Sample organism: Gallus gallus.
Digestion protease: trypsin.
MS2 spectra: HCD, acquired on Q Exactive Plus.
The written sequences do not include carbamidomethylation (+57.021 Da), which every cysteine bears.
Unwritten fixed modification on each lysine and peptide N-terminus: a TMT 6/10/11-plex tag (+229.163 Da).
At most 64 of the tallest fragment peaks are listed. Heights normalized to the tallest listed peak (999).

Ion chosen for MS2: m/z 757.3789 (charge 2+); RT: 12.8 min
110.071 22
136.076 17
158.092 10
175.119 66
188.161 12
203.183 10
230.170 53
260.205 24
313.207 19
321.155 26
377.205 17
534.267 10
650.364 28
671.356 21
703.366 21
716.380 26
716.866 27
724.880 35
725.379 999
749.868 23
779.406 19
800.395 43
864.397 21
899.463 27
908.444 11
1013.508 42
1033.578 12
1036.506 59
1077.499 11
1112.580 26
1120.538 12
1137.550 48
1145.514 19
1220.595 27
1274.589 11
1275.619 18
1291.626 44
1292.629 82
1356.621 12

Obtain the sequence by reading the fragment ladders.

Neutral mass 1512.743 Da (precursor m/z 757.3789, 2+).

The y series goes from the C-terminus, and its starting value is water plus a proton (19.018):
y1 175.119: +156.101 = R
y(n) 650.364: +475.245 = a gap, not read here
y(n) 779.406: +129.042 = E
y(n) 908.444: +129.038 = E
y(n) 1036.506: +128.062 = Q
y(n) 1137.550: +101.044 = T
Last y -> MH+ (whole peptide): 376.20 = M(+15.99) with the terminal +229.16

b fragments, read from the N-terminus, starting with one proton (1.007):
b1 377.205: +376.198 = M(+15.99) with the terminal +229.16
b(n) 864.397: +487.192 = a gap, not read here
b(n) 1077.499: +213.102 = a mass that would fit N + V
Remaining mass between the last b ion and MH+ - H2O: 418.24 = a gap, not read here

Across the two ladders, b 1077.499 to the complement of y 175.119: 262.14 = a mass that would fit V + Y

These steps get as far as M[Oxidation]TQEE[gap 213.102][gap 262.14]R, leaving the gaps open.

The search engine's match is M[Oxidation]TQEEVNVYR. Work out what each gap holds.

VN accounts for the 213.102 gap (calc. 213.111).
VY accounts for the 262.14 gap (calc. 262.132).
Peptide mass: 1512.745 Da (calculated).

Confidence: very high
Annotated peaks: 136.076 imm. Y | 158.092 y1-NH3 | 175.119 y1 | 230.170 tag ion | 321.155 y2-NH3 | 377.205 b1 | 534.267 y4-NH3 | 650.364 y5 | 671.356 b4-CH4SO | 725.379 precursor-CH4SO^2 | 779.406 y6 | 800.395 b5-CH4SO | 864.397 b5 | 899.463 b6-CH4SO | 908.444 y7 | 1013.508 b7-CH4SO | 1036.506 y8 | 1077.499 b7 | 1112.580 b8-CH4SO | 1120.538 y9-NH3 | 1137.550 y9